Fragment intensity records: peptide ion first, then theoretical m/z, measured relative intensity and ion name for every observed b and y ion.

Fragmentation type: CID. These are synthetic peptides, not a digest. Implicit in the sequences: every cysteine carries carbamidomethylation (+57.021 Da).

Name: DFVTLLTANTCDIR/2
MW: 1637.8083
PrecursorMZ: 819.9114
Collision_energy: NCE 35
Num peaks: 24
263.103 4 b2
288.203 12 y2
362.171 5 b3
403.230 9 y3
463.219 7 b4
563.261 28 y4
576.303 23 b5
639.330 4 y11++
664.308 25 y5
689.387 63 b6
762.398 8 y13++
778.351 86 y6
790.435 46 b7
849.388 70 y7
861.472 28 b8
950.436 100 y8
975.515 12 b9
1063.520 58 y9
1076.562 24 b10
1176.604 10 y10
1236.593 5 b11
1277.652 11 y11
1351.620 7 b12
1464.704 15 b13

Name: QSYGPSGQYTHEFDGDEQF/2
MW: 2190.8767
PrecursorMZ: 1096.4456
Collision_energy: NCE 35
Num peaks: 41
379.161 3 b3
423.187 11 y3
436.183 3 b4
538.214 3 y4
595.236 21 y5
603.762 20 b11++
620.267 7 b6
668.284 8 b12++
677.289 5 b7
694.276 5 y11++
710.263 25 y6
758.305 3 y12++
799.331 7 b14++
805.348 7 b8
830.332 8 y14++
857.331 26 y7
878.858 62 y15++
885.356 21 b16++
907.369 87 y16++
949.877 56 b17++
968.411 11 b9
986.374 11 y8
988.900 100 y17++
1013.906 89 b18++
1032.416 26 y18++
1069.458 41 b10
1123.433 52 y9
1206.517 28 b11
1224.480 41 y10
1335.560 18 b12
1387.544 34 y11
1482.628 21 b13
1515.602 7 y12
1572.624 28 y13
1597.655 34 b14
1654.677 7 b15
1659.656 5 y14
1756.708 16 y15
1769.704 23 b16
1813.730 16 y16
1898.746 11 b17

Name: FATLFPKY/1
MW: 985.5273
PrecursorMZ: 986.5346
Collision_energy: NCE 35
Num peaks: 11
310.176 7 y2
320.160 4 b3
407.229 100 y3
433.245 8 b4
554.297 27 y4
580.313 14 b5
667.381 9 y5
677.366 4 b6
768.429 13 y6
805.461 16 b7
839.466 2 y7

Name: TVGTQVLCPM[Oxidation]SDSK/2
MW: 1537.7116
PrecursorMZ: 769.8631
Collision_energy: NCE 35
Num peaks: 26
234.145 2 y2
349.172 1 y3
359.193 4 b4
436.204 8 y4
477.207 2 y8++
487.251 5 b5
583.239 3 y5
586.320 14 b6
590.770 5 y10++
641.294 7 y11++
669.805 21 y12++
680.292 86 y6
699.404 16 b7
719.339 3 y13++
840.323 100 y7
859.434 17 b8
953.407 73 y8
956.487 1 b9
1052.475 32 y9
1103.522 5 b10
1180.534 14 y10
1190.554 2 b11
1281.581 1 y11
1305.581 8 b12
1338.603 12 y12
1392.613 3 b13

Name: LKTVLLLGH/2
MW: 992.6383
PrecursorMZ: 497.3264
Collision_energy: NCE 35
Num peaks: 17
156.077 15 y1
213.098 13 y2
242.186 35 b2
326.182 18 y3
343.234 5 b3
391.281 2 b7++
419.792 1 b8++
439.266 20 y4
440.784 16 y8++
442.302 9 b4
552.350 19 y5
555.386 11 b5
651.419 19 y6
668.471 14 b6
752.466 100 y7
781.555 14 b7
838.576 15 b8

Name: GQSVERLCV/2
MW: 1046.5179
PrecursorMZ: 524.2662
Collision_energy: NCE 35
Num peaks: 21
186.087 15 b2
273.119 6 b3
274.155 3 y4++
278.117 29 y2
329.169 3 b6++
338.676 3 y5++
372.188 9 b4
385.711 3 b7++
388.210 3 y6++
391.201 9 y3
431.726 12 y7++
465.727 82 b8++
495.755 100 y8++
501.230 29 b5
547.302 15 y4
657.331 18 b6
676.345 41 y5
770.416 44 b7
775.413 21 y6
862.445 53 y7
930.446 6 b8

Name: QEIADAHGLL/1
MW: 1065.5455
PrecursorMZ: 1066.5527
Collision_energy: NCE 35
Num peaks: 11
439.266 30 y4
510.303 30 y5
557.257 2 b5
625.330 15 y6
628.294 3 b6
696.367 14 y7
765.353 32 b7
809.452 22 y8
822.374 22 b8
935.458 100 b9
938.494 1 y9

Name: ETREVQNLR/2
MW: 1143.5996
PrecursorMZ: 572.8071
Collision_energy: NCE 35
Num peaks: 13
175.119 2 y1
288.203 1 y2
387.199 1 b3
402.246 3 y3
457.762 2 y7++
508.286 100 y8++
516.241 2 b4
530.305 6 y4
629.373 6 y5
743.368 2 b6
758.416 6 y6
857.411 3 b7
970.495 4 b8

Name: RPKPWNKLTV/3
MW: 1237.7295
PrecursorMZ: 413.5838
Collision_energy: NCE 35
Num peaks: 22
118.086 2 y1
219.134 26 y2
240.158 4 b4++
254.161 32 b2
332.218 4 y3
333.198 14 b5++
380.721 100 y6++
382.256 39 b3
390.219 6 b6++
429.248 21 y7++
454.267 40 b7++
460.313 5 y4
479.309 2 b4
493.295 9 y8++
510.809 72 b8++
541.821 9 y9++
561.333 54 b9++
574.356 12 y5
665.388 1 b5
760.435 4 y6
779.431 4 b6
857.488 4 y7

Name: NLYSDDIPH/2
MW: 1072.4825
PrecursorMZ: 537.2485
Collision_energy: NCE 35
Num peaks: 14
228.134 27 b2
253.130 7 y2
366.214 3 y3
391.198 33 b3
423.685 8 y7++
478.230 12 b4
480.227 8 y8++
481.241 3 y4
593.257 2 b5
596.267 7 y5
683.299 60 y6
708.284 2 b6
821.368 4 b7
846.363 100 y7